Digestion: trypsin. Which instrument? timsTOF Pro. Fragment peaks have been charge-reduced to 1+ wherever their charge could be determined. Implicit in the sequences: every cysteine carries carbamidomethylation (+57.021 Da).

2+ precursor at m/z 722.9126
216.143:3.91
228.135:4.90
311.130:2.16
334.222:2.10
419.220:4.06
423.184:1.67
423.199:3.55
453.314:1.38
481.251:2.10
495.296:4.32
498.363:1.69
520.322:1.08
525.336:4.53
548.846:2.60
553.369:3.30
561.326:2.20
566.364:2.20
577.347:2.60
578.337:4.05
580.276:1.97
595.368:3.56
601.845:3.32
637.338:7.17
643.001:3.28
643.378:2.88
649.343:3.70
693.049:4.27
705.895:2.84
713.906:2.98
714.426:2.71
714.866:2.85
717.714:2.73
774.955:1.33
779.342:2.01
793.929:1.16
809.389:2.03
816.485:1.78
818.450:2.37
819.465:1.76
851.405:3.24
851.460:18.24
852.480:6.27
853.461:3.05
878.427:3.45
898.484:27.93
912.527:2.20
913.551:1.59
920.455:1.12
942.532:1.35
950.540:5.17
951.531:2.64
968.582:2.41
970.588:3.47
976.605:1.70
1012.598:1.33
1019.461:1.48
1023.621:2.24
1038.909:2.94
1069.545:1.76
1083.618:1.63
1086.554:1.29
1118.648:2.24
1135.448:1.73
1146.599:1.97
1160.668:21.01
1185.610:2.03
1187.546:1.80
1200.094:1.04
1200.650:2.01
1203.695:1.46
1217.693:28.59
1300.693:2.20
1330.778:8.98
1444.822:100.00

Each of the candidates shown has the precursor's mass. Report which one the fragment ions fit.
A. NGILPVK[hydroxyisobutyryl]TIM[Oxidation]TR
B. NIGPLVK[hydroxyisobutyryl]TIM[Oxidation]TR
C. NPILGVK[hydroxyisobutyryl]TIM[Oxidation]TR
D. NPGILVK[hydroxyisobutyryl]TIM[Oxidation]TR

Final answer: B, NIGPLVK[hydroxyisobutyryl]TIM[Oxidation]TR.

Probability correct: 90%
Assignments: 423.199 y3 +M[Oxidation]TR | 637.338 y5 +TI | 851.460 y6 +K[hydroxyisobutyryl] | 950.540 y7 +V | 1160.668 y9 +PL | 1217.693 y10 +G | 1330.778 y11 +I | 228.135 b2 +NI | 495.296 b5 +GPL | 1200.650 y10-NH3 | 713.906 parent-H2O^2 | 1444.822 parent